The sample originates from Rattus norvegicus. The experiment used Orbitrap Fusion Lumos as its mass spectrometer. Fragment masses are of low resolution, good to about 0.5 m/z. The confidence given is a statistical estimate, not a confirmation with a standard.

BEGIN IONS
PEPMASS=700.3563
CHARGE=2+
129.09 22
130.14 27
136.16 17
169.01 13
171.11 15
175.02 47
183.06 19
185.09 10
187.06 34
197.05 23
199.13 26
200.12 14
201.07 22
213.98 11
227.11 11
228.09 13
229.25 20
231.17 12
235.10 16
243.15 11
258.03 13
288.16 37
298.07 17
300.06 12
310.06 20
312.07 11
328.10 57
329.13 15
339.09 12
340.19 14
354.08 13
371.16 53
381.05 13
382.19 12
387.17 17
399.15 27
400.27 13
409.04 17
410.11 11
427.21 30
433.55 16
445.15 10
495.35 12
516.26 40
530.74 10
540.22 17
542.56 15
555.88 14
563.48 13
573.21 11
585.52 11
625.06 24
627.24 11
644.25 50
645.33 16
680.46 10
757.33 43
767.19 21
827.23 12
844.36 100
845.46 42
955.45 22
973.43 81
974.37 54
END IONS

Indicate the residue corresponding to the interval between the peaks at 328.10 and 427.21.
The interval measures 99.11 and matches valine (V), residue mass 99.07.

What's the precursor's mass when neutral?
The calculation (m/z − 1.00728) × 2 returns 1398.698 Da.

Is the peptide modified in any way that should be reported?
Yes, record ammonia loss on the N-terminus.

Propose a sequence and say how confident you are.
1) [Ammonia-loss]-QSEVESIQEVLR (confidence 0.99)

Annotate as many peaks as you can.
171.11,a2
175.02,y1
199.13,b2
288.16,y2
300.06,a3
310.06,b3-H2O
328.10,b3
387.17,y3
399.15,a4
409.04,b4-H2O
427.21,b4
516.26,y4
627.24,y5-NH3
644.25,y5
645.33,y5 isotope
757.33,y6
844.36,y7
845.46,y7 isotope
955.45,y8-H2O
973.43,y8
974.37,y8 isotope

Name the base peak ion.
Ion y7 is the peak at m/z 844.36: the last 7 residues (SIQEVLR), charge 1+.

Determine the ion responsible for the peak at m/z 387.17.
m/z 387.17 is y3: the last 3 residues (VLR), charge 1+.